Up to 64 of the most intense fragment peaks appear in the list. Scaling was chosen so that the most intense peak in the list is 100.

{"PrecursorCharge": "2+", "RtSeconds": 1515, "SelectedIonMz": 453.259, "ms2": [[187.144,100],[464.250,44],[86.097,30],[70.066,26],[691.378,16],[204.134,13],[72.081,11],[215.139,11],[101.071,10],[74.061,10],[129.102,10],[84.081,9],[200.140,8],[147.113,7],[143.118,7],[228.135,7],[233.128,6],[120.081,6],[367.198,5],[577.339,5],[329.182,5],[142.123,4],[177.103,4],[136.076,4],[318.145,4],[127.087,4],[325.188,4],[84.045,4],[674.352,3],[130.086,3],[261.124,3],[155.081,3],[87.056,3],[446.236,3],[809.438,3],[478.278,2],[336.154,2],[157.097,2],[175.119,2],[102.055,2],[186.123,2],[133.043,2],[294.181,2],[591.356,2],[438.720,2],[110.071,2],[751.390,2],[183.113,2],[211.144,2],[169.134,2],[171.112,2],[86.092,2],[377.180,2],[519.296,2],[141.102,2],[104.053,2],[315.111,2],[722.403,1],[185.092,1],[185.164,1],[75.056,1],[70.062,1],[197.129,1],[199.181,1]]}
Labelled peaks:
| m/z | ion |
|---|---|
| 147.113 | y1 |
| 204.134 | y2 |
| 367.198 | y3 |
| 464.250 | y4 |
| 577.339 | y5 |
| 691.378 | y6 |
| 215.139 | b2 |
| 329.182 | b3 |
| 129.102 | y1-H2O |
| 130.086 | y1-NH3 |
| 186.123 | y2-H2O |
| 674.352 | y6-NH3 |
| 197.129 | b2-H2O |
| 74.061 | a1 |
| 187.144 | a2 |
| 200.140 | IN-CO internal |
| 211.144 | LP internal |
| 228.135 | IN internal |
| 233.128 | PY-CO internal |
| 261.124 | PY internal |
| 318.145 | PYG internal |
| 325.188 | NLP internal |
| 70.066 | Imm-P |
| 84.081 | Imm-K-NH3 |
| 86.097 | Imm-L/I |
| 87.056 | Imm-N |
| 136.076 | Imm-Y |
Plausible peptides:
  TINLPYGK: almost certain, 99%
Calculated monoisotopic mass: 904.5018 Da | Intensity explained: 76% | Backbone bonds with an ion: 6 of 7 | Species: Anaerostipes caccae | Order not shown by the fragments: T1-I2

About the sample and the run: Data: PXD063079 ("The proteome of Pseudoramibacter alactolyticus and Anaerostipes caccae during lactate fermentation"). The study's record names Anaerostipes caccae and Pseudoramibacter alactolyticus. Mid-exponential cell pellets lysed by bead beating in deoxycholate/B-PER, TCA precipitation, reduction/alkylation, trypsin digestion, C18 tip cleanup; label-free nanoLC-MS/MS on Q Exactive, C18, positive mode, Top10 DDA. The protease here was trypsin. Tandem mass spectra were obtained on Q Exactive by means of HCD fragmentation.